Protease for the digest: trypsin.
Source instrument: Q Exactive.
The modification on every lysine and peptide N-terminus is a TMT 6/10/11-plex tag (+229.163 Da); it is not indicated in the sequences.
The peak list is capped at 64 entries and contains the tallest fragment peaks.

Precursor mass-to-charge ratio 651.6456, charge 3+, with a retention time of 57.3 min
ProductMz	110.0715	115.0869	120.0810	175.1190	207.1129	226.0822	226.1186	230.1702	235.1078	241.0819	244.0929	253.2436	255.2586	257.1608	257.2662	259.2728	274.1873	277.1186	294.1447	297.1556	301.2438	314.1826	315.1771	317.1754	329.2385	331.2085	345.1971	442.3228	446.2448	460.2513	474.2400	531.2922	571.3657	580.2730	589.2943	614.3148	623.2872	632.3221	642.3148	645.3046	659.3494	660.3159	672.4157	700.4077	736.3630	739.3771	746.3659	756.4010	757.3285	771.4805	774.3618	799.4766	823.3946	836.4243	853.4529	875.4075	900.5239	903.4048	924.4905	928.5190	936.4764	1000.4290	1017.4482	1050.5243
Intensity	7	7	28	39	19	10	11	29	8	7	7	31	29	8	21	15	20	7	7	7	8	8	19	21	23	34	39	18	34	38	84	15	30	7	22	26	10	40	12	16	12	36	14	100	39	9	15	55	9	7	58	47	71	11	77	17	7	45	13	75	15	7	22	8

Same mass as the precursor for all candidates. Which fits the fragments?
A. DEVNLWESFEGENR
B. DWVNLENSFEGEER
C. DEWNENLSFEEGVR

The answer is C, DEWNENLSFEEGVR.

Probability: 99%
Ions assigned: F immonium = 120.0810, y1 = 175.1190, internal-SF-CO = 207.1129, internal-NE-H2O = 226.0822, intact tag = 230.1702, internal-SF = 235.1078, internal-NE = 244.0929, y2-NH3 = 257.1608, y2 = 274.1873, internal-FE = 277.1186, y3-NH3 = 314.1826, y3 = 331.2085, b1 = 345.1971, a2 = 446.2448, y4 = 460.2513, b2 = 474.2400, y5 = 589.2943, a3 = 632.3221, b3-H2O = 642.3148, b3 = 660.3159, y6 = 736.3630, a4 = 746.3659, b4-NH3 = 757.3285, b4 = 774.3618, y7 = 823.3946, a5 = 875.4075, b5 = 903.4048, y8 = 936.4764, b6-NH3 = 1000.4290, b6 = 1017.4482, y9 = 1050.5243